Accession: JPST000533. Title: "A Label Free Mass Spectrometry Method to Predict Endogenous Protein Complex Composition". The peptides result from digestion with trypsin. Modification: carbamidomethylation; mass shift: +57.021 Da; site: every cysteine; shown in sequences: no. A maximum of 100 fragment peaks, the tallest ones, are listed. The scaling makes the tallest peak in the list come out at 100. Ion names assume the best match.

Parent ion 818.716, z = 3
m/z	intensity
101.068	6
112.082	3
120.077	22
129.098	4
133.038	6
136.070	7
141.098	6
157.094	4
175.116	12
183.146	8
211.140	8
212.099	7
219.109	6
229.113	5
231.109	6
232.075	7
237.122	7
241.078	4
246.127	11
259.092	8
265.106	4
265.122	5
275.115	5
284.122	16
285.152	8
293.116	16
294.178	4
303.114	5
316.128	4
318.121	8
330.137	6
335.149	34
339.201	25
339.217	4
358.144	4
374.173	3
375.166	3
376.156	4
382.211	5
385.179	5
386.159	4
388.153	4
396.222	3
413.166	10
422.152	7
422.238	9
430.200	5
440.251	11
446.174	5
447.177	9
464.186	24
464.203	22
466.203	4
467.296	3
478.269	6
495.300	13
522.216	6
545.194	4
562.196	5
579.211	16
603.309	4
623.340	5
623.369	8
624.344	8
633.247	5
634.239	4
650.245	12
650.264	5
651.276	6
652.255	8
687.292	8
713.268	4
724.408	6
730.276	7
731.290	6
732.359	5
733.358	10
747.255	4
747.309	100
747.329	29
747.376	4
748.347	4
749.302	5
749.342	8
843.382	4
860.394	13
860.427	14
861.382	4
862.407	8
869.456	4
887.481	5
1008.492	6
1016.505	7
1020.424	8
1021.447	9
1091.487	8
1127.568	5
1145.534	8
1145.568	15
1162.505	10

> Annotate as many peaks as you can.
157.094 b2
175.116 y1
284.122 internal-PAD
285.152 b3
303.114 internal-AAC
318.121 y2-NH3
335.149 y2
339.201 internal-QPI
382.211 b4
396.222 internal-GQPI
413.166 internal-PADE
422.152 internal-YEE
440.251 internal-PIQT
446.174 y3-H2O
464.186 y3
467.296 a5
478.269 b5-NH3
495.300 b5
522.216 internal-QTYE
562.196 y4-NH3
579.211 y4
603.309 internal-PIQTY
623.340 b6
650.264 y5
724.408 b7
730.276 y6-NH3
732.359 internal-PIQTYE
747.309 y6
843.382 y7-NH3
860.394 y7
869.456 b8-H2O
1016.505 b9
1020.424 y8
1145.534 b10
1162.505 y10

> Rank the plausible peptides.
VGQPIQTYEEFAACLPADECR
Confidence: firm, 99%

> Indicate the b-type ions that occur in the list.
b2, b3, b4, b5, b6, b7, b9 and b10.

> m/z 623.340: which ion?
Peak at m/z 623.340, assigned b6: the first 6 residues (VGQPIQ), charge 1+.

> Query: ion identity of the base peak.
The signal at m/z 747.309 is annotated y6: the last 6 residues (PADECR), charge 1+.

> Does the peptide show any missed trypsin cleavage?
Zero missed sites.